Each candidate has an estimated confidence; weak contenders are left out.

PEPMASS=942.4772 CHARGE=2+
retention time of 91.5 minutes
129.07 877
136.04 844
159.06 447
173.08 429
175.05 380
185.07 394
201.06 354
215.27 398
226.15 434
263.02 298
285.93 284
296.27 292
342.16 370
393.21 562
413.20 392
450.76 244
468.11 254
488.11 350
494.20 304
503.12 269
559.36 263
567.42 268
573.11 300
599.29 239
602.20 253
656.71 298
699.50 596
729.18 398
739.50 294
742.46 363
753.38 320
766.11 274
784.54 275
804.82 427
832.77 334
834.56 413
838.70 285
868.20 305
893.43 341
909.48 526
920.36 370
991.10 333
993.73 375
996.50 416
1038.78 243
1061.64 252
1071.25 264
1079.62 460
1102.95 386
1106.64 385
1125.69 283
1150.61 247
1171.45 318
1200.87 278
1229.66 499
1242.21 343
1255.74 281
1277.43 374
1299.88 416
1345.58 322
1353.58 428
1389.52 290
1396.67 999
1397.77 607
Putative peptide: SIWTPAEALADGLSPEAR
Assignment confidence: highly likely, 90%
Runners-up: nothing close
Formula: C83H130N22O28
Monoisotopic mass: 1882.9425 Da
Mass error: -1.4 ppm
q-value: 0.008
Peak annotations: 1396.67 (y14) | 1397.77 (y14 iso1) | 159.06 (W immonium) | 173.08 (a2) | 1299.88 (y13) | 729.18 (y7) | 175.05 (y1) | 201.06 (b2) | 488.11 (b4) | 567.42 (b5-H2O) | 559.36 (y5)

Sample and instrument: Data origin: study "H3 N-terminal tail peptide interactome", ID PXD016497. The sample under study is from Xenopus laevis. Recorded for this sample: material: egg extract; extract: biotinylated H3.3 N-terminal tail peptide pull-down, streptavidin beads. Proteolytic enzyme: trypsin. Note that the data were acquired on Orbitrap Fusion with HCD fragmentation. Fragments were measured at unit resolution, so match them within 0.5 m/z.